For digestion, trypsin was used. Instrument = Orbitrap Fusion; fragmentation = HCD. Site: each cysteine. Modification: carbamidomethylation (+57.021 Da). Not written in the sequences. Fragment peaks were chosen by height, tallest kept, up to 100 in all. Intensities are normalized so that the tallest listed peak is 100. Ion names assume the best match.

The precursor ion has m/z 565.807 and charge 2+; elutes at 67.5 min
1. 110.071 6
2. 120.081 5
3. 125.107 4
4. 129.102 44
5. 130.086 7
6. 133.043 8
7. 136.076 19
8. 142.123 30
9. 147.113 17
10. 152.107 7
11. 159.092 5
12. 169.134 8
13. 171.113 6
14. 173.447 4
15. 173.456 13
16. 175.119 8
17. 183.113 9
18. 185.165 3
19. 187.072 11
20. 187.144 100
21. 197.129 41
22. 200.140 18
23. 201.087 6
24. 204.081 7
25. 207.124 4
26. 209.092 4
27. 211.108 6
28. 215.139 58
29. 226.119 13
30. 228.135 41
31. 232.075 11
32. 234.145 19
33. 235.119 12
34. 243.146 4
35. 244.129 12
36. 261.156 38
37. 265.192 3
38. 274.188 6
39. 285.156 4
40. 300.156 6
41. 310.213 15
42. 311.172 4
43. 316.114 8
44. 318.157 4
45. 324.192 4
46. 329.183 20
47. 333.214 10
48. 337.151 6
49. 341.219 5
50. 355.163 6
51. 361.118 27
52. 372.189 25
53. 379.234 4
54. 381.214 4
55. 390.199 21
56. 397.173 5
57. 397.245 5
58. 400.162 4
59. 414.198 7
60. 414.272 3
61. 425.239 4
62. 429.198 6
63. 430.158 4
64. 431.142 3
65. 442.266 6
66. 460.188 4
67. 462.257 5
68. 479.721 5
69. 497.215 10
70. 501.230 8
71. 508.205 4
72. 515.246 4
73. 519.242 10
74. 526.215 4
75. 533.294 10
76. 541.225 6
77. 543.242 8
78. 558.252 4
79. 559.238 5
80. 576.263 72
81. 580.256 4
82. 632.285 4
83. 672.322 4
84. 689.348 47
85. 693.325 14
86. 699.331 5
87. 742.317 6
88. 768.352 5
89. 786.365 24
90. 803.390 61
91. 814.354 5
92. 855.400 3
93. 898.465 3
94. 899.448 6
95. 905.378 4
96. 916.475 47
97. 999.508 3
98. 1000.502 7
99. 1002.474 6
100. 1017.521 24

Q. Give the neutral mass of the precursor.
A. 1129.599 Da, i.e. (m/z − 1.00728) × 2.

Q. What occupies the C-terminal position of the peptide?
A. The residue is lysine (K).

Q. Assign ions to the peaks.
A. y1-H2O 129.102, y1-NH3 130.086, y1 147.113, int(LG) 171.113, int(GE) 187.072, a2 187.144, b2-H2O 197.129, int(LN-CO) 200.140, b2 215.139, int(LN) 228.135, y2-H2O 243.146, y2-NH3 244.129, y2 261.156, int(NLG) 285.156, int(LGE) 300.156, b3-H2O 310.213, int(TLN-H2O) 311.172, int(GEE) 316.114, int(TLN) 329.183, int(LNL) 341.219, y3-H2O 372.189, y3 390.199, int(NLGE) 414.198, a4 414.272, b4-NH3 425.239, int(LGEE) 429.198, int(GEEN) 430.158, b4 442.266, y4-H2O 501.230, y4 519.242, y5-H2O 558.252, y5-NH3 559.238, y5 576.263, y6-NH3 672.322, y6 689.348, y7-NH3 786.365, y7 803.390, y8-H2O 898.465, y8-NH3 899.448, y8 916.475, y9-H2O 999.508, y9-NH3 1000.502, y9 1017.521

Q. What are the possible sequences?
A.
#1 ITLNLGEENK: 99%
Apparently also in the isolation window: GSTPHFDYVCAEVSK (3+), giving y2 234.145, y3 333.214, y4 462.257, y5 533.294, y6 693.325, b7 742.317, b8 905.378